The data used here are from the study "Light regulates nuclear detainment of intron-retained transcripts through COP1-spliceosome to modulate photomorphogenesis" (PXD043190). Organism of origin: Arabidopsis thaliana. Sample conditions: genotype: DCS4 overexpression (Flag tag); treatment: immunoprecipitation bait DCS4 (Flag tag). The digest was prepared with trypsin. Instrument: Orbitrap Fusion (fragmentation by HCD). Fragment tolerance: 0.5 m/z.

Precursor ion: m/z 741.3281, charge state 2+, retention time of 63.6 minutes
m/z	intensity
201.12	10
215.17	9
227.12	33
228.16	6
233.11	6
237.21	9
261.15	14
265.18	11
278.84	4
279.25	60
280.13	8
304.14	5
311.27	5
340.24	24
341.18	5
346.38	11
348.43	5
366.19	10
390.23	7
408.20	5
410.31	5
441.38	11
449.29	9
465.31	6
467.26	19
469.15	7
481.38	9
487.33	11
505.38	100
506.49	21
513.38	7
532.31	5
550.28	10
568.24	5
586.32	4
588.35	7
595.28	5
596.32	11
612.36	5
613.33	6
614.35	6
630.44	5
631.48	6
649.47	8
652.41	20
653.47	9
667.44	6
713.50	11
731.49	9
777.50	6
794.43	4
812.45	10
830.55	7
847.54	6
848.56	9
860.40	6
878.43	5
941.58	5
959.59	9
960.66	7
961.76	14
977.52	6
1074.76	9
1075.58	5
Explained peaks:
505.38	y4
279.25	y2
506.49	y4 13C
652.41	y5
261.15	y2-H2O
346.38	b3-H2O
487.33	y4-H2O
812.45	b7-H2O
201.12	b2
959.59	b8-H2O
1074.76	b9
653.47	y5 13C
649.47	b6-H2O
390.23	y3-H2O
830.55	b7
667.44	b6
977.52	b8
465.31	b4
408.20	y3
1075.58	b9 13C
Interpretation: VTYTSDYFPELM(ox) (prob. 99%)
Mods: oxidation on M12; Share of listed intensity explained: 48%; Bonds covered: 7 of 11; Observed mass: 1480.642 Da; Termini: one end was not made by the enzyme